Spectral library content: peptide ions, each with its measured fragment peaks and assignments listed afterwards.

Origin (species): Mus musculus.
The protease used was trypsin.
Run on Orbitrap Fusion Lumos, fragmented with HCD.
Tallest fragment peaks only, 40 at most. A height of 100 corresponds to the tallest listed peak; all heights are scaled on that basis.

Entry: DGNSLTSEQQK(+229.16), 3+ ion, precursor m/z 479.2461
145.061 7 a2
171.076 7 internal TS-H2O
172.072 5 internal GN
173.056 7 b2
173.128 7 internal SL-CO
178.203 10
189.087 10 internal TS
199.071 5 internal SE-H2O
201.123 4 internal SL
217.082 8 internal SE
230.170 24 cleaved tag
240.098 14
241.093 4
243.665 5
244.157 6 y2-NH3 2+
269.088 6 b3-H2O
287.099 7 b3
299.182 4
299.674 12
300.119 4
307.695 14
327.166 5
329.109 4
355.161 5
356.120 15 b4-H2O
364.753 18
374.131 9 b4
376.276 100 y1
424.183 11
442.193 11
486.324 7 y2-H2O
487.308 39 y2-NH3
504.334 65 y2
598.340 12
615.366 33 y3-NH3
632.393 17 y3
644.308 11
726.398 13
761.435 6 y4
848.466 7 y5
Match confidence: high, 99%